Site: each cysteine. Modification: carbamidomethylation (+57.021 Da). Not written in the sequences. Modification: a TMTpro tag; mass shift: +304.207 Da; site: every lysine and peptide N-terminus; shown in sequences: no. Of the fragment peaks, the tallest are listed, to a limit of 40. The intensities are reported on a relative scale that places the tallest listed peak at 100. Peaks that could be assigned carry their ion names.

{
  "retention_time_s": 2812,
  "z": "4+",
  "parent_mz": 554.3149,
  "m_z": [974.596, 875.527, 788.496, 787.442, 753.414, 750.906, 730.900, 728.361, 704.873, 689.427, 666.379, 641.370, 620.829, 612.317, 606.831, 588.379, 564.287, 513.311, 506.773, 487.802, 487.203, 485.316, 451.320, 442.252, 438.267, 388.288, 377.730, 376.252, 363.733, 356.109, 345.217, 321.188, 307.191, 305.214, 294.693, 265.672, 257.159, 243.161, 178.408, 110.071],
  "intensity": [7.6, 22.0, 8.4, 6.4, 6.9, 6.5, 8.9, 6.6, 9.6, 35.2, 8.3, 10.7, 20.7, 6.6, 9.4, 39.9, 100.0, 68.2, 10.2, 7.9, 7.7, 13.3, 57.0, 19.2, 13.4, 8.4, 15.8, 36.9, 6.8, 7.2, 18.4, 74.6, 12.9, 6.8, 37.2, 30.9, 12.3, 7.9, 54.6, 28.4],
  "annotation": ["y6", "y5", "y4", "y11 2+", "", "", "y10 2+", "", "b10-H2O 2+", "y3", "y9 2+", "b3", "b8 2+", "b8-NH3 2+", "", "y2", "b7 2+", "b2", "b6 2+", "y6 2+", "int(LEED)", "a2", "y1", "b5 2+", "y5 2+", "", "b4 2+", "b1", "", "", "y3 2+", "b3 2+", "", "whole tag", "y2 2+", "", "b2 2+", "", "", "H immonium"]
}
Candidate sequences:
  AHQLEEDIVSVTHK	99%
Mods: only the fixed ones
Elemental formula: C85[13C]14H162N22[15N]4O30
Error: +0.2 ppm
Share of listed intensity explained: 82%
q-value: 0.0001
Species: Homo sapiens

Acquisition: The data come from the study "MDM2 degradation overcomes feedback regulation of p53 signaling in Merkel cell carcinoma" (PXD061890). Source organism: Homo sapiens. The protein sample was treated with trypsin for digestion. Instrument: Orbitrap Fusion Lumos; fragmentation: HCD.